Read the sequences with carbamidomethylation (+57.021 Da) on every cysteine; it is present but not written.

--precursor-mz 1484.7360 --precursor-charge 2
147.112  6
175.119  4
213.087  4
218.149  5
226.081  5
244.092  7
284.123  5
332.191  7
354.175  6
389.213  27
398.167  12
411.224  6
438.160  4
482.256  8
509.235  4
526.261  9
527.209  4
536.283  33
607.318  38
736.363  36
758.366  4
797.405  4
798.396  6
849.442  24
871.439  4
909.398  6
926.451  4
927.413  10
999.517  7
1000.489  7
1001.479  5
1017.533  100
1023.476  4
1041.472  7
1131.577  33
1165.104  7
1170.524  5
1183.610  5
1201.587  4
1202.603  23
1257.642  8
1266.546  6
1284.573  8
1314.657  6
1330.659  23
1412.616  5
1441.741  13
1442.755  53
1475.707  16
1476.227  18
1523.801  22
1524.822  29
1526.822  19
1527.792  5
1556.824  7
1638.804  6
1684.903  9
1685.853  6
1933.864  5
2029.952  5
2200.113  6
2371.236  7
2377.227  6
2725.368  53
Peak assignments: 147.112 y1; 213.087 PN[Deamidated] internal; 218.149 y2; 226.081 b2-H2O; 244.092 b2; 284.123 PN[Deamidated]A internal; 332.191 y3; 354.175 ANPA internal; 389.213 y4; 398.167 NPN[Deamidated]A internal; 411.224 PALE internal; 438.160 b4-H2O; 482.256 PALEA internal; 526.261 PN[Deamidated]ANK internal; 527.209 b5; 536.283 y5; 607.318 y6; 736.363 y7; 849.442 y8; 909.398 b9-H2O; 927.413 b9; 999.517 y10-H2O; 1017.533 y10; 1023.476 b10-NH3; 1131.577 y11; 1202.603 y12; 1266.546 b12-H2O; 1284.573 b12; 1314.657 y25(2+); 1330.659 y13; 1412.616 b13; 1475.707 p-H2O(2+); 1476.227 p-NH3(2+); 1556.824 y15; 1638.804 b15; 1684.903 y16; 2200.113 y21; 2725.368 y26
Leading candidate: ENPN[Deamidated]ANKGTLEDQIIQANPALEAFGNAK, probability 85%; ENPNAN[Deamidated]KGTLEDQIIQANPALEAFGNAK, probability 10%
The fragments leave the site open.
Modifications: deamidation on N4; Chemical formula: C127H202N36O46; Calculated monoisotopic mass: 2967.4574 Da; Precursor error: +0.0 ppm; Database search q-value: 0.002; From protein: Myosin-6 (Myh6, Q02566); Protein positions: 208-235; Observed mass: 2967.457 Da; Residues whose order the peaks leave open: E1-N2, N4-A5, N6-K7, G8-T9, L10-D12, P19-A20

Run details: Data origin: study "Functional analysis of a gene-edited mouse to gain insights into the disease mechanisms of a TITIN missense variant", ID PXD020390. Biological source: Mus musculus. Experimental condition: material: heart. Proteolytic enzyme: trypsin. Data were collected on Q Exactive.